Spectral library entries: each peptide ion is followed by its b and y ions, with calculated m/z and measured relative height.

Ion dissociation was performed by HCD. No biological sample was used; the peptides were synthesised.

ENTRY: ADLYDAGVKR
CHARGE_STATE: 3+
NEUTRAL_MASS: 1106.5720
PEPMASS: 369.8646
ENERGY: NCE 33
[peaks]
175.119(49) "y1"
187.071(16) "b2"
230.156(6) "y4²⁺"
265.674(21) "y5²⁺"
303.214(13) "y2"
323.188(10) "y6²⁺"
402.282(5) "y3"
404.719(12) "y7²⁺"
459.304(34) "y4"
530.341(80) "y5"
645.368(100) "y6"
808.431(45) "y7"
$$$$

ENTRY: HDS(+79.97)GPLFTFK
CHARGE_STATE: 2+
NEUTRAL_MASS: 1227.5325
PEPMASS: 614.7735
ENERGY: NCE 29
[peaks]
147.113(79) "y1"
253.093(100) "b2"
294.181(75) "y2"
395.229(74) "y3"
420.091(25) "b3"
468.187(12) "b8²⁺"
477.113(6) "b4"
542.297(32) "y4"
687.250(53) "b6"
752.434(21) "y6"
809.456(70) "y7"
834.318(45) "b7"
935.366(16) "b8"
976.454(24) "y8"
1082.434(11) "b9"
1091.481(18) "y9"
$$$$

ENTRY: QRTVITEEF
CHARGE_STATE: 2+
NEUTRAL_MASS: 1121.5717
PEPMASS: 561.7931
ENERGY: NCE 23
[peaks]
166.086(69) "y1"
285.167(4) "b2"
295.129(32) "y2"
350.211(5) "b6²⁺"
386.215(1) "b3"
414.732(27) "b7²⁺"
424.171(10) "y3"
479.254(89) "b8²⁺"
485.283(16) "b4"
525.219(26) "y4"
598.367(84) "b5"
638.303(7) "y5"
699.415(41) "b6"
828.457(100) "b7"
838.419(1) "y7"
957.500(81) "b8"
$$$$

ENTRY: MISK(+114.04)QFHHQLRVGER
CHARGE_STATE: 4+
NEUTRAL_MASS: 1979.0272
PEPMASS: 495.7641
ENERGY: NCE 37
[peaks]
175.119(66) "y1"
181.095(5) "y3²⁺"
245.132(15) "b2"
361.183(14) "y3"
365.222(6) "y6²⁺"
426.899(6) "y10³⁺"
429.251(25) "y7²⁺"
460.251(10) "y4"
497.781(78) "y8²⁺"
550.297(11) "y12³⁺"
566.310(63) "y9²⁺"
574.302(7) "b4"
579.308(39) "y13³⁺"
639.844(71) "y10²⁺"
703.874(100) "y11²⁺"
824.943(8) "y12²⁺"
868.459(18) "y13²⁺"
$$$$

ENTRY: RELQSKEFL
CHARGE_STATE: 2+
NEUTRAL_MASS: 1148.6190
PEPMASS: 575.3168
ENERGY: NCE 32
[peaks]
132.102(11) "y1"
264.150(1) "b4²⁺"
279.170(42) "y2"
286.151(5) "b2"
371.714(3) "b6²⁺"
399.235(9) "b3"
408.213(1) "y3"
436.235(100) "b7²⁺"
509.769(60) "b8²⁺"
527.294(45) "b4"
536.308(3) "y4"
614.326(43) "b5"
623.340(3) "y5"
742.421(55) "b6"
871.463(42) "b7"
1018.532(2) "b8"
$$$$

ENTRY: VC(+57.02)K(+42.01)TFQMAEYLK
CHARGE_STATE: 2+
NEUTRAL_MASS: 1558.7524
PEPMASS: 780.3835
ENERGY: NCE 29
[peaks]
147.113(26) "y1"
260.106(54) "b2"
260.197(23) "y2"
423.260(37) "y3"
430.212(44) "b3"
531.260(14) "b4"
552.303(21) "y4"
623.340(31) "y5"
650.834(10) "y10²⁺"
730.849(43) "y11²⁺"
754.380(37) "y6"
882.439(27) "y7"
937.427(4) "b7"
1029.507(55) "y8"
1130.555(100) "y9"
1300.661(65) "y10"
$$$$

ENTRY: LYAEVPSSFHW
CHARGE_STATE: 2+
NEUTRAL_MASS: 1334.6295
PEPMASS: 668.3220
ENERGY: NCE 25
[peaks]
277.155(28) "b2"
342.156(6) "y2"
348.192(12) "b3"
380.674(2) "y6²⁺"
477.234(20) "b4"
489.224(1) "y3"
576.303(13) "b5"
611.780(3) "y10²⁺"
663.289(3) "y5"
760.341(100) "y6"
859.410(19) "y7"
988.452(17) "y8"
1059.489(50) "y9"
1222.553(4) "y10"
$$$$